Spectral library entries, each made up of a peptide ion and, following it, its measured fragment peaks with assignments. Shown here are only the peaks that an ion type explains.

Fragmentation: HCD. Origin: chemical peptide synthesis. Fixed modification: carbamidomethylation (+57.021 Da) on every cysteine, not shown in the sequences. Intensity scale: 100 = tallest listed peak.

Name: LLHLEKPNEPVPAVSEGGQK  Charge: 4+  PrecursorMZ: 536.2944
110.071 5 immonium H
129.102 6 y1-H2O
141.102 6 PA-CO internal
147.113 5 y1
169.097 11 PA internal
169.133 7 PV-CO internal
187.107 2 VS internal
189.087 7 SE-CO internal
197.129 5 PV internal
199.181 5 a2
212.103 3 PN internal
217.082 8 SE internal
243.109 4 GGQ internal
251.151 4 LH internal
258.144 4 y2-NH3
268.165 4 VPA internal
303.148 6 y6(2+)
332.193 5 y3
341.145 5 PNE internal
352.681 3 y7(2+)
364.234 20 b3
389.214 42 y4
436.727 15 y9(2+)
477.318 7 b4
500.247 6 y5-H2O
518.257 21 y5
529.290 3 b9-NH3(2+)
577.816 2 b10-NH3(2+)
586.327 25 b10(2+)
587.276 2 y6-H2O
588.263 4 y6-NH3
605.289 100 y6
626.859 2 b11-H2O(2+)
627.350 8 b11-NH3(2+)
635.861 77 b11(2+)
684.389 3 b12(2+)
704.357 23 y7
711.396 5 b13-NH3(2+)
719.907 34 b13(2+)
775.396 11 y8
872.447 6 y9
1074.593 3 b9
1075.589 4 b9 M+1
1270.714 4 b11
Conf.: very strong, 99%

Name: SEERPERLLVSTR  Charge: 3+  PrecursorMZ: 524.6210
112.087 12 immonium R-NH3
158.092 10 y1-NH3
175.119 37 y1
189.087 33 a2
217.081 20 b2
259.140 6 y2-NH3
363.198 24 y3
409.582 34 y10(3+)
422.771 22 y7(2+)
434.202 6 b7-NH3(2+)
442.714 24 b7(2+)
452.596 100 y11(3+)
462.267 38 y4
502.224 8 b4
518.619 15 parent-H2O(3+)
518.947 17 parent-NH3(3+)
527.307 7 y9-NH3(2+)
535.819 73 y9(2+)
555.798 12 b9(2+)
575.352 25 y5
605.353 24 y10-NH3(2+)
640.342 6 b11-NH3(2+)
669.878 64 y11-NH3(2+)
688.437 24 y6
690.363 10 b12-H2O(2+)
699.373 8 b12(2+)
699.869 8 b12(2+) M+1
728.317 10 b6
734.398 18 y12-NH3(2+)
867.389 10 b7-NH3
980.485 9 b8-NH3
Conf.: very strong, 99%

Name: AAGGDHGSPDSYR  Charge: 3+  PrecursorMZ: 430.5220
110.072 4 immonium H
115.087 26 a2
136.076 1 immonium Y
143.082 17 b2
158.092 1 y1-NH3
175.119 4 y1
319.150 4 y5(2+)
338.181 1 y2
367.136 6 GGDH internal
425.214 13 y3
450.701 2 y8-H2O(2+)
459.707 15 y8(2+)
517.221 3 y9(2+)
536.727 2 y10-H2O(2+)
540.242 3 y4
545.732 6 y10(2+)
565.237 15 y11-H2O(2+)
574.242 100 y11(2+)
600.754 6 y12-H2O(2+)
609.760 49 y12(2+)
637.295 14 y5
653.260 2 b8
724.329 8 y6
781.347 18 y7
918.399 1 y8
Conf.: very strong, 99%

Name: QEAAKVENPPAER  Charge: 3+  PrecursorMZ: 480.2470
101.071 5 a1
102.055 9 immonium E
169.097 5 PA internal
175.119 33 y1
195.112 6 PP internal
200.139 6 AK internal
212.103 9 NP internal
230.113 7 a2
236.630 9 y4(2+)
240.097 7 b2-H2O
241.082 9 b2-NH3
285.156 34 y5(2+)
304.161 4 y2
309.156 4 NPP internal
311.137 6 b3-H2O
312.117 12 b3-NH3
357.213 5 KVE internal
369.693 7 b7-H2O(2+)
370.245 7 AAKV internal
375.197 14 y3
382.170 18 b4-H2O
383.161 6 b4-NH3
395.193 4 PPAE internal
455.228 8 y4-NH3
472.251 100 y4
474.250 4 parent-H2O(3+)
510.266 8 b5-H2O
511.256 6 b5-NH3
520.280 5 y9(2+)
551.291 5 y5-H2O
552.281 10 y5-NH3
569.304 87 y5
610.318 13 b6-NH3
666.324 5 y6-NH3
683.342 17 y6
738.374 8 b7-H2O
739.365 8 b7-NH3
794.372 4 y7-H2O
812.387 17 y7
853.403 6 b8-NH3
911.460 11 y8
Conf.: very strong, 99%

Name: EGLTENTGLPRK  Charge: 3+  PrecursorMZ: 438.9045
129.102 6 y1-H2O
147.113 4 y1
169.061 8 b2-H2O
183.149 10 LP-CO internal
187.071 4 b2
187.144 6 LT-CO internal
200.637 3 y3(2+)
203.102 8 TE-CO internal
211.144 4 LP internal
213.086 2 TE-H2O internal
215.138 4 LT internal
216.098 3 NT internal
231.097 10 TE internal
244.091 2 EN internal
282.144 6 b3-H2O
336.214 5 y6(2+)
339.190 6 y9(3+)
345.140 2 TEN internal
376.883 5 y10(3+)
383.192 12 b4-H2O
384.725 6 y7-NH3(2+)
393.235 27 y7(2+)
400.266 36 y3
448.750 29 y8-H2O(2+)
457.756 46 y8(2+)
499.276 13 y9-H2O(2+)
499.772 13 y9-H2O(2+) M+1
508.280 100 y9(2+)
513.350 5 y4
555.814 2 y10-H2O(2+)
556.308 2 y10-NH3(2+)
564.822 10 y10(2+)
570.371 22 y5
593.333 7 y11(2+)
671.421 12 y6
768.435 3 y7-NH3
785.462 13 y7
914.503 2 y8
Conf.: very strong, 99%